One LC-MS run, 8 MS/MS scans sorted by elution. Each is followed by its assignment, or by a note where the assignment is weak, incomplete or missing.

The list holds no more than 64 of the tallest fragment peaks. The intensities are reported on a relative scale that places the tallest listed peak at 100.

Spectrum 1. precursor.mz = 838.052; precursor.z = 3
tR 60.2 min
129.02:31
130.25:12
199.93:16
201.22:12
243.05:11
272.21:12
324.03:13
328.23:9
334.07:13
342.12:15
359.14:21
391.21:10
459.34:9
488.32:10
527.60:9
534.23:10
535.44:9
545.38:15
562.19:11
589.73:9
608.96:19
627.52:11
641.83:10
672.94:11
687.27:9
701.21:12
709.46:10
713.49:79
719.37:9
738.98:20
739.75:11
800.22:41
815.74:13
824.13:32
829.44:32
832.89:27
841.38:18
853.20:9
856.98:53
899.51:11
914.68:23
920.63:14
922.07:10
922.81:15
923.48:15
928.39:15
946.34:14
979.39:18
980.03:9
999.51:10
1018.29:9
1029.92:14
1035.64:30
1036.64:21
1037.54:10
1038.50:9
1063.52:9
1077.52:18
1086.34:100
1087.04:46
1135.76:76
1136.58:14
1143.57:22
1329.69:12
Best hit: not identified

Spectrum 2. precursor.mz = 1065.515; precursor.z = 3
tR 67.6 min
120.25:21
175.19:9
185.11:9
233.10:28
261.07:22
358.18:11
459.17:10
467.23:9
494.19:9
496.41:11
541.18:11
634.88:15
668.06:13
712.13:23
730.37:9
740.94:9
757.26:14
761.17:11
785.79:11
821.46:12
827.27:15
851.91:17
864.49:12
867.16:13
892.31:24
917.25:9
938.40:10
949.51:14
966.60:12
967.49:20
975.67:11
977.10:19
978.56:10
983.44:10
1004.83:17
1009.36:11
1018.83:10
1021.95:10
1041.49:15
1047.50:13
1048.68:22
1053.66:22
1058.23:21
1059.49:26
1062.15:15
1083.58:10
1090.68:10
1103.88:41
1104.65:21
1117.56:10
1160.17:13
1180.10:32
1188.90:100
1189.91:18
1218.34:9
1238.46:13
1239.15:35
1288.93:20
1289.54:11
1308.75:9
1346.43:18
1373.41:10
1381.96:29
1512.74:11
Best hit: LFATANTVGLGDTSGLYHGTQQ(+0.98)INQGQMDR
Confidence in the match: 45%
Not ruled out: LFATANTVGLGDTSGLYHGTQQIN(+0.98)QGQMDR (confidence 20%); LFATANTVGLGDTSGLYHGTQQINQ(+0.98)GQMDR (confidence 10%); LFATANTVGLGDTSGLYHGTQQINQGQ(+0.98)MDR (confidence 10%)
The site of the modification is ambiguous.
Taxon: Methylorubrum extorquens
Annotation under the best match:
120.25:21 immonium F
175.19:9 y1
185.11:9 ?
233.10:28 a2
261.07:22 b2
358.18:11 ?
459.17:10 ?
467.23:9 ?
494.19:9 ?
496.41:11 ?
541.18:11 ?
634.88:15 ?
668.06:13 ?
712.13:23 ?
730.37:9 ?
740.94:9 ?
757.26:14 ?
761.17:11 ?
785.79:11 ?
821.46:12 ?
827.27:15 ?
851.91:17 ?
864.49:12 ?
867.16:13 ?
892.31:24 ?
917.25:9 ?
938.40:10 b19++
949.51:14 ?
966.60:12 ?
967.49:20 y17++
975.67:11 ?
977.10:19 ?
978.56:10 ?
983.44:10 ?
1004.83:17 ?
1009.36:11 ?
1018.83:10 ?
1021.95:10 ?
1041.49:15 ?
1047.50:13 ?
1048.68:22 ?
1053.66:22 ?
1058.23:21 ?
1059.49:26 ?
1062.15:15 ?
1083.58:10 ?
1090.68:10 y9
1103.88:41 y20++
1104.65:21 ?
1117.56:10 b22++
1160.17:13 ?
1180.10:32 y22-H2O++
1188.90:100 y22++
1189.91:18 ?
1218.34:9 y10
1238.46:13 y23++
1239.15:35 ?
1288.93:20 ?
1289.54:11 y24++
1308.75:9 ?
1346.43:18 y25++
1373.41:10 ?
1381.96:29 y26++
1512.74:11 ?

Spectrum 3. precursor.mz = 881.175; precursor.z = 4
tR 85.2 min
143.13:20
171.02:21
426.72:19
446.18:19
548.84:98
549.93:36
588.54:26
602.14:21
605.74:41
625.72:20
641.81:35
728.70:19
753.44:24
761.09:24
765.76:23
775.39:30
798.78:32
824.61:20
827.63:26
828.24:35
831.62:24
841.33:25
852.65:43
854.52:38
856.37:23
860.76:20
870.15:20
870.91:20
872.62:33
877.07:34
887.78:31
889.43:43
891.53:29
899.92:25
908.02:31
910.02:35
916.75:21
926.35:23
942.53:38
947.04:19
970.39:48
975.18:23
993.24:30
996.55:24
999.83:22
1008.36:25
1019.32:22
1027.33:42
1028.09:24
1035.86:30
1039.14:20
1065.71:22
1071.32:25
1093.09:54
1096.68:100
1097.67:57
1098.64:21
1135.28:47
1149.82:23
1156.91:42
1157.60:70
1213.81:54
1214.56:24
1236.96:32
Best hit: no peptide assigned

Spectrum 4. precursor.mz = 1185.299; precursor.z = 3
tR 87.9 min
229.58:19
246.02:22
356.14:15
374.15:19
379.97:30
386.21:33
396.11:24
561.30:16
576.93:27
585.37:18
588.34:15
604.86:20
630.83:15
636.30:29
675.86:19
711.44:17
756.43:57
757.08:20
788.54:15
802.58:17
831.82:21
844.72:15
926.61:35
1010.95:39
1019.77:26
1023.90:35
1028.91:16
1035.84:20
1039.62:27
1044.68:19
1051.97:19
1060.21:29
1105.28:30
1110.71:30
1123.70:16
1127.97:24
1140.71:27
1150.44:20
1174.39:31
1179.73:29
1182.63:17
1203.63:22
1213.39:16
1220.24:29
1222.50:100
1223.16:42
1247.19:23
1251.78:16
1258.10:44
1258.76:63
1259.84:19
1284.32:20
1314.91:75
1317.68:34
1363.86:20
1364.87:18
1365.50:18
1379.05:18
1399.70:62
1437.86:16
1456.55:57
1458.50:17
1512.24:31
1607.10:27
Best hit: HGFTSLLAVIAPNLPC(+57.02)KPN(+0.98)TLMFNKVTINDAR
Confidence in the match: 35%
Not ruled out: HGFTSLLAVIAPN(+0.98)LPC(+57.02)KPNTLMFNKVTINDAR (confidence 35%); HGFTSLLAVIAPNLPC(+57.02)KPNTLMFNKVTINDAR selected as M+1 (confidence 5%); HGFTSLLAVIAPNLPC(+57.02)KPNTLMFN(+0.98)KVTINDAR (confidence 5%)
Annotation under the best match:
229.58:19 ?
246.02:22 y2
356.14:15 ?
374.15:19 ?
379.97:30 ?
386.21:33 ?
396.11:24 ?
561.30:16 ?
576.93:27 ?
585.37:18 ?
588.34:15 y5
604.86:20 ?
630.83:15 ?
636.30:29 ?
675.86:19 ?
711.44:17 y12++
756.43:57 b7
757.08:20 ?
788.54:15 y7
802.58:17 ?
831.82:21 ?
844.72:15 ?
926.61:35 b9
1010.95:39 ?
1019.77:26 ?
1023.90:35 ?
1028.91:16 ?
1035.84:20 ?
1039.62:27 b10
1044.68:19 ?
1051.97:19 ?
1060.21:29 ?
1105.28:30 ?
1110.71:30 b11
1123.70:16 b21++
1127.97:24 ?
1140.71:27 ?
1150.44:20 ?
1174.39:31 y20++
1179.73:29 ?
1182.63:17 ?
1203.63:22 ?
1213.39:16 ?
1220.24:29 ?
1222.50:100 y21++
1223.16:42 ?
1247.19:23 ?
1251.78:16 ?
1258.10:44 y22++
1258.76:63 ?
1259.84:19 ?
1284.32:20 ?
1314.91:75 y23++
1317.68:34 ?
1363.86:20 ?
1364.87:18 ?
1365.50:18 ?
1379.05:18 ?
1399.70:62 y25++
1437.86:16 ?
1456.55:57 y26++
1458.50:17 ?
1512.24:31 ?
1607.10:27 y29++

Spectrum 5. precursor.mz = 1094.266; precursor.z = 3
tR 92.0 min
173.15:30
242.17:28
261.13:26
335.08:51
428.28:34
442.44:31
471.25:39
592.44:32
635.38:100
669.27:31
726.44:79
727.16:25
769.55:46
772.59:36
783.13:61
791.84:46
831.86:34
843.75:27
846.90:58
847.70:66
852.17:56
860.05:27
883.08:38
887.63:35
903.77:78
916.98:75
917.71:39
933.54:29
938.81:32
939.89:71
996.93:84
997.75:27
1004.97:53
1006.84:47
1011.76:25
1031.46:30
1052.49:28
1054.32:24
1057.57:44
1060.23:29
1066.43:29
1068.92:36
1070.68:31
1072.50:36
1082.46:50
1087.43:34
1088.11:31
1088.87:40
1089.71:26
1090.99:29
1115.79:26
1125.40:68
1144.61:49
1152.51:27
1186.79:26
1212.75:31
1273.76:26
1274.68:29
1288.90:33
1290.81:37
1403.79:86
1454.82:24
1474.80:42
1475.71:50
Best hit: IASESKRPGLILADIQLADGSSGLDAVNDLLK selected as M+1
Confidence in the match: 90%
Molecular formula: C142H243N39O49 | Cleavages seen: 10 of 31 | Taxon: Methylorubrum extorquens
Annotation:
173.15:30 ?
242.17:28 y2-H2O
261.13:26 ?
335.08:51 ?
428.28:34 ?
442.44:31 ?
471.25:39 ?
592.44:32 ?
635.38:100 ?
669.27:31 ?
726.44:79 b14++
727.16:25 ?
769.55:46 ?
772.59:36 y7 or b7
783.13:61 b15++
791.84:46 ?
831.86:34 ?
843.75:27 ?
846.90:58 b16++
847.70:66 ?
852.17:56 ?
860.05:27 ?
883.08:38 ?
887.63:35 y8
903.77:78 b17++
916.98:75 ?
917.71:39 ?
933.54:29 ?
938.81:32 ?
939.89:71 ?
996.93:84 b19++
997.75:27 ?
1004.97:53 ?
1006.84:47 ?
1011.76:25 a10
1031.46:30 ?
1052.49:28 ?
1054.32:24 ?
1057.57:44 y10
1060.23:29 ?
1066.43:29 ?
1068.92:36 b21++
1070.68:31 ?
1072.50:36 ?
1082.46:50 ?
1087.43:34 ?
1088.11:31 parent-H2O+++
1088.87:40 ?
1089.71:26 ?
1090.99:29 ?
1115.79:26 ?
1125.40:68 ?
1144.61:49 y11
1152.51:27 b11
1186.79:26 ?
1212.75:31 ?
1273.76:26 ?
1274.68:29 ?
1288.90:33 y13
1290.81:37 ?
1403.79:86 y14
1454.82:24 ?
1474.80:42 y15
1475.71:50 ?

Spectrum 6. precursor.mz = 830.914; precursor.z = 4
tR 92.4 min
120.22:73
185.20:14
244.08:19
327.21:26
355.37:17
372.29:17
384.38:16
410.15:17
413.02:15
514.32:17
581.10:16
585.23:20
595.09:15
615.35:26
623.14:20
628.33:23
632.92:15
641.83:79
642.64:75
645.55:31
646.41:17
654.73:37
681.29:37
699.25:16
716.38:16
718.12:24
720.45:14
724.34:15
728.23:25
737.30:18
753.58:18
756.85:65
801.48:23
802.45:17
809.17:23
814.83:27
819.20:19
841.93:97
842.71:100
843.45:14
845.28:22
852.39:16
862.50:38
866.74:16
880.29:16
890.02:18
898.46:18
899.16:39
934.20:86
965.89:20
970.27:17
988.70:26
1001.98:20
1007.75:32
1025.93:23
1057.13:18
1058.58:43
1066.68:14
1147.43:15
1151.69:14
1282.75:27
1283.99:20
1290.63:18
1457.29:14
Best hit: MYIHTSFPN(+0.98)NTFALGLDDPGTILWQDKPK
Confidence in the match: 55%
Not ruled out: MYIHTSFPNN(+0.98)TFALGLDDPGTILWQDKPK (confidence 30%)
The site of the modification is ambiguous.
Taxon: Methylorubrum extorquens
Annotation under the best match:
120.22:73 immonium F
185.20:14 ?
244.08:19 y2
327.21:26 ?
355.37:17 ?
372.29:17 y3
384.38:16 ?
410.15:17 ?
413.02:15 ?
514.32:17 y8++
581.10:16 ?
585.23:20 ?
595.09:15 ?
615.35:26 y5
623.14:20 y17+++
628.33:23 b5-H2O
632.92:15 ?
641.83:79 y11++
642.64:75 ?
645.55:31 ?
646.41:17 ?
654.73:37 b11++
681.29:37 ?
699.25:16 ?
716.38:16 ?
718.12:24 ?
720.45:14 ?
724.34:15 ?
728.23:25 b12++
737.30:18 ?
753.58:18 ?
756.85:65 y13++
801.48:23 y6
802.45:17 ?
809.17:23 ?
814.83:27 y22+++
819.20:19 ?
841.93:97 y15++
842.71:100 ?
843.45:14 ?
845.28:22 ?
852.39:16 a7
862.50:38 b7-H2O
866.74:16 ?
880.29:16 b7
890.02:18 ?
898.46:18 y16++
899.16:39 ?
934.20:86 y17++
965.89:20 ?
970.27:17 ?
988.70:26 ?
1001.98:20 ?
1007.75:32 y18++
1025.93:23 ?
1057.13:18 ?
1058.58:43 ?
1066.68:14 ?
1147.43:15 b21++
1151.69:14 ?
1282.75:27 y11
1283.99:20 ?
1290.63:18 b11-NH3
1457.29:14 y26++

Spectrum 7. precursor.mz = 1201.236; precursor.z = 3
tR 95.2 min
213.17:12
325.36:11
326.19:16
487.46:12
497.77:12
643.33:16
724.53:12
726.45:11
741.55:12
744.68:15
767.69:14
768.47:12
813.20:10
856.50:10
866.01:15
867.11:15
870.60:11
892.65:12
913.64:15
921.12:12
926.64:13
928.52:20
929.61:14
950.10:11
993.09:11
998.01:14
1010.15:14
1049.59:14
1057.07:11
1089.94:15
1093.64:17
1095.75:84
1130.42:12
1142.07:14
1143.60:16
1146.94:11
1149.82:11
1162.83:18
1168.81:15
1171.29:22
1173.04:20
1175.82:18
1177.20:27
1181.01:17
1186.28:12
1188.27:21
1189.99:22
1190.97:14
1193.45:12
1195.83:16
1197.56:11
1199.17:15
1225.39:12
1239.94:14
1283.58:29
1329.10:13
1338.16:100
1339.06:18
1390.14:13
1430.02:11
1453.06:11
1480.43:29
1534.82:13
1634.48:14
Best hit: MGEPN(+0.98)LTALPVSSYSATFTVSPEGDGSKVEWMGR
Confidence in the match: 40%
Annotation:
213.17:12 ?
325.36:11 ?
326.19:16 ?
487.46:12 ?
497.77:12 ?
643.33:16 b6
724.53:12 y13++
726.45:11 ?
741.55:12 ?
744.68:15 ?
767.69:14 ?
768.47:12 ?
813.20:10 ?
856.50:10 ?
866.01:15 ?
867.11:15 ?
870.60:11 ?
892.65:12 ?
913.64:15 ?
921.12:12 ?
926.64:13 ?
928.52:20 b9
929.61:14 b9 iso1
950.10:11 ?
993.09:11 ?
998.01:14 ?
1010.15:14 ?
1049.59:14 y9
1057.07:11 ?
1089.94:15 ?
1093.64:17 ?
1095.75:84 y31+++
1130.42:12 ?
1142.07:14 ?
1143.60:16 ?
1146.94:11 ?
1149.82:11 ?
1162.83:18 ?
1168.81:15 ?
1171.29:22 ?
1173.04:20 ?
1175.82:18 ?
1177.20:27 ?
1181.01:17 ?
1186.28:12 ?
1188.27:21 ?
1189.99:22 ?
1190.97:14 ?
1193.45:12 ?
1195.83:16 ?
1197.56:11 ?
1199.17:15 ?
1225.39:12 ?
1239.94:14 y23++
1283.58:29 ?
1329.10:13 ?
1338.16:100 ?
1339.06:18 ?
1390.14:13 ?
1430.02:11 y27++
1453.06:11 ?
1480.43:29 y28++
1534.82:13 y14
1634.48:14 ?

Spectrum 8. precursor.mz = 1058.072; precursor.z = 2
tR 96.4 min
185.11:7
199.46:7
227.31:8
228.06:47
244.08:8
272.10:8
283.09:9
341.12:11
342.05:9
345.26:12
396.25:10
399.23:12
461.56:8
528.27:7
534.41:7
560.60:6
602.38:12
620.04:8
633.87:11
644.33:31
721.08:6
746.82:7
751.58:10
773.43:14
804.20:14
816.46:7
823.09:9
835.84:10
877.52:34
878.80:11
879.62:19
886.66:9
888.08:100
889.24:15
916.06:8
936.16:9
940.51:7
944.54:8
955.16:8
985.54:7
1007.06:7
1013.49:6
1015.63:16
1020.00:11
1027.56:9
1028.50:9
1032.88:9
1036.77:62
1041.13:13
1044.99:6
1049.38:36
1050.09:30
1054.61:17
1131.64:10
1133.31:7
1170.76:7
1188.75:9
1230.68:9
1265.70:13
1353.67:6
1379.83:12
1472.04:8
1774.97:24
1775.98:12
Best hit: (+43.01)-AIIPANINHLELEPMAIGR
Confidence in the match: 80%
Annotation:
185.11:7 ?
199.46:7 ?
227.31:8 ?
228.06:47 b2
244.08:8 ?
272.10:8 ?
283.09:9 ?
341.12:11 b3
342.05:9 ?
345.26:12 y3
396.25:10 ?
399.23:12 y4-NH3
461.56:8 ?
528.27:7 ?
534.41:7 ?
560.60:6 ?
602.38:12 ?
620.04:8 ?
633.87:11 ?
644.33:31 y6
721.08:6 ?
746.82:7 y13++
751.58:10 ?
773.43:14 y7
804.20:14 y14++
816.46:7 ?
823.09:9 ?
835.84:10 ?
877.52:34 ?
878.80:11 ?
879.62:19 ?
886.66:9 y8
888.08:100 y16++
889.24:15 ?
916.06:8 ?
936.16:9 ?
940.51:7 ?
944.54:8 y17++
955.16:8 ?
985.54:7 ?
1007.06:7 ?
1013.49:6 ?
1015.63:16 y9
1020.00:11 ?
1027.56:9 ?
1028.50:9 ?
1032.88:9 ?
1036.77:62 ?
1041.13:13 ?
1044.99:6 ?
1049.38:36 parent-H2O++
1050.09:30 ?
1054.61:17 ?
1131.64:10 ?
1133.31:7 ?
1170.76:7 ?
1188.75:9 ?
1230.68:9 ?
1265.70:13 y11
1353.67:6 ?
1379.83:12 y12
1472.04:8 b13
1774.97:24 y16
1775.98:12 y16 iso1

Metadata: Organism: Methylorubrum extorquens PA1. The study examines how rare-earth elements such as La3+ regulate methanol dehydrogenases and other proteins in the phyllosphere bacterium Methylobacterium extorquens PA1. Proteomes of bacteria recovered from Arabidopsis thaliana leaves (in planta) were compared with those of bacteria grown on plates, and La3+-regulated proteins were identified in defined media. Recorded for this sample: strain: PA1; material: bacterial cells. Proteins were digested with trypsin. For these measurements the instrument was Orbitrap Fusion and fragmentation was done by HCD. Low-resolution MS/MS; allow 0.5 m/z on fragment masses.